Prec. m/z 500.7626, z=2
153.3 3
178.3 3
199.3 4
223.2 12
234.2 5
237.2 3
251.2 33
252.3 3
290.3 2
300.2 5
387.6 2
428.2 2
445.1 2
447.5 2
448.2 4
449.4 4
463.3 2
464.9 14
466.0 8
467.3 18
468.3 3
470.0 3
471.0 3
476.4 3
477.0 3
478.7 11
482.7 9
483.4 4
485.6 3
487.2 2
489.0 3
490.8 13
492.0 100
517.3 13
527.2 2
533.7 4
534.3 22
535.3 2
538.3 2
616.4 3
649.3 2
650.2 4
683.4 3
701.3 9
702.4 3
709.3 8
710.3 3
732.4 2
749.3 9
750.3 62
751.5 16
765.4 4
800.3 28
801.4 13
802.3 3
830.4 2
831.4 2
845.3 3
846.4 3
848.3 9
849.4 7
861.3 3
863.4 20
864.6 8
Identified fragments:
a2: 223.2
b2: 251.2
y2: 300.2
y3: 463.3
b4: 467.3
b4 isotope: 468.3
parent-H2O²⁺: 492.0
y4-NH3: 517.3
y4: 534.3
y4 isotope: 535.3
b5: 538.3
y5: 649.3
b6-H2O: 683.4
b6: 701.3
b6 isotope: 702.4
y6-H2O: 732.4
y6: 750.3
y6 isotope: 751.5
b7-H2O: 830.4
b7: 848.3
y7: 863.4
y7 isotope: 864.6
Leading candidate: HLTDAYFK(+6.02) (99%)
Modified residues: a heavy SILAC label on K8
Formula: C41[13C]6H67N11O13
Precursor error: -1.5 ppm
Share of listed intensity explained: 62%
Bond coverage: 7 of 7
Protein: Large ribosomal subunit protein eL6 (Rpl6, P47911)
Measured neutral mass: 999.511 Da
Order taken from the database: none

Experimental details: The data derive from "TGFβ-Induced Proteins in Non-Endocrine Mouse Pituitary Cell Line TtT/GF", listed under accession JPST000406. The sample is from Mus musculus. The sample: strain: TtT/GF; material: cultured cells; silac mix: vehicle (light) and SB431542 TGFβ receptor I inhibitor (heavy); fraction: fraction 12. The protease here was trypsin. The instrument was LTQ Orbitrap. Expect fragment mass errors of up to 0.5 m/z.